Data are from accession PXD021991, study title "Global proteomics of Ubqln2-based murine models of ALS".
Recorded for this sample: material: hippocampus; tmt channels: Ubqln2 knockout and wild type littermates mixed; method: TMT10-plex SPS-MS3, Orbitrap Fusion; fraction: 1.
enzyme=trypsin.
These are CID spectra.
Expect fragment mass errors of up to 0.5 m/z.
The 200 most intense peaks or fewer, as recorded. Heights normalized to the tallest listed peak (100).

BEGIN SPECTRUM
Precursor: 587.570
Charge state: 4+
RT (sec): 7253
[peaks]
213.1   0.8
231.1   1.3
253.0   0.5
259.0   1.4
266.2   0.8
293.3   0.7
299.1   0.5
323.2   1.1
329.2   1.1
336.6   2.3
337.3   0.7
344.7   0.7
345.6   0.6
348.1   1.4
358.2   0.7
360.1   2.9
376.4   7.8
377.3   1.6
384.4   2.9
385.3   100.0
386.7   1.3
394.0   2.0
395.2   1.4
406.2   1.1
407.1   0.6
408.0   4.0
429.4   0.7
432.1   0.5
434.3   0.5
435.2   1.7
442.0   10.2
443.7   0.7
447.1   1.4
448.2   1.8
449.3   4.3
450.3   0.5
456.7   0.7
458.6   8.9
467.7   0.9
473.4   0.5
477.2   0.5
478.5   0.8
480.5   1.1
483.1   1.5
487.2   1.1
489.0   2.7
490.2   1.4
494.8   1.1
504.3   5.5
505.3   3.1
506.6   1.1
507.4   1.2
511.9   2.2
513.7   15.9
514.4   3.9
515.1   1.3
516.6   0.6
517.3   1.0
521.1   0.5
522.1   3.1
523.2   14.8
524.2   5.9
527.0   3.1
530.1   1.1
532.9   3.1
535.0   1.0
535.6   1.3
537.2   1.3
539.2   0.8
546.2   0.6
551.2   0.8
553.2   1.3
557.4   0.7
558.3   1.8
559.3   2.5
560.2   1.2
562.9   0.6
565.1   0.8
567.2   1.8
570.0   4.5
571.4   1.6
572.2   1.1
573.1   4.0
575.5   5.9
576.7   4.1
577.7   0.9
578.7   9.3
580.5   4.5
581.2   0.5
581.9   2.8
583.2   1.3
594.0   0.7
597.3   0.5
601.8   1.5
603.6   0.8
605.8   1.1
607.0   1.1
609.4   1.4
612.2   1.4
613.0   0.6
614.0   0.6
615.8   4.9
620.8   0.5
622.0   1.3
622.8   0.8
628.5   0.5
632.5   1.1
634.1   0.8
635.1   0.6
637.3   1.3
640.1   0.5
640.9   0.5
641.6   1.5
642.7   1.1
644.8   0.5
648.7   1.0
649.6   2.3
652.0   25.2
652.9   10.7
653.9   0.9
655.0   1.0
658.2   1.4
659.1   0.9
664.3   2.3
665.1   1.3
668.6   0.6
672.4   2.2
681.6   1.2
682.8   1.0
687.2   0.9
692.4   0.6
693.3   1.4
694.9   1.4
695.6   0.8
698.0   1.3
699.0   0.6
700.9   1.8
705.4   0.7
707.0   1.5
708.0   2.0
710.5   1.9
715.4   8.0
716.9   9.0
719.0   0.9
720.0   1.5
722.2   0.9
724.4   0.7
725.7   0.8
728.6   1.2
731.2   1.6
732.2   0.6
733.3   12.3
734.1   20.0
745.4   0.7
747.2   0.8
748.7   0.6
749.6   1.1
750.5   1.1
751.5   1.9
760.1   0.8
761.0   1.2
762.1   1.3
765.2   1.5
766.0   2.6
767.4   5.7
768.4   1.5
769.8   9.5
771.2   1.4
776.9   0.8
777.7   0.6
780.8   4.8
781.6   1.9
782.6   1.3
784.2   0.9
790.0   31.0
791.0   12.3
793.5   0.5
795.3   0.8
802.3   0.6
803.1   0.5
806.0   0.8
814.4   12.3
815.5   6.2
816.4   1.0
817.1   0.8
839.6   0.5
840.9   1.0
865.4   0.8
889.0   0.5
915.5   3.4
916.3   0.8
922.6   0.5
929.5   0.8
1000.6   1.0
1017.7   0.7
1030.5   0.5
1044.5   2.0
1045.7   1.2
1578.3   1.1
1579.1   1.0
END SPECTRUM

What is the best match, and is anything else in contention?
{"(+229.16)-DAWLVTEEEYIPPAGAK(+229.16)": "99%"}

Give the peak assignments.
- 376.4: y1
- 377.3: y1 M+1
- 385.3: y6²⁺
- 442.0: y7²⁺
- 458.6: b6²⁺
- 504.3: y3
- 523.2: y8²⁺ or b7²⁺
- 575.5: y4
- 578.7: b8-H2O²⁺ or y9-H2O²⁺
- 652.0: b9²⁺
- 672.4: y5
- 708.0: y11-H2O²⁺
- 715.4: b4
- 716.9: y11²⁺
- 733.3: b10²⁺
- 767.4: y12²⁺
- 769.8: y6
- 790.0: b11²⁺
- 814.4: b5
- 815.5: b5 M+1
- 915.5: b6
- 916.3: b6 M+1

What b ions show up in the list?
b4, b5, b6, b9, b10 and b11.

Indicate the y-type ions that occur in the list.
y1, y3, y4, y5, y6, y7, y11 and y12.

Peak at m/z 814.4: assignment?
The ion b5 accounts for m/z 814.4: the first 5 residues (DAWLV), charge 1+.

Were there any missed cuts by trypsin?
Zero missed sites.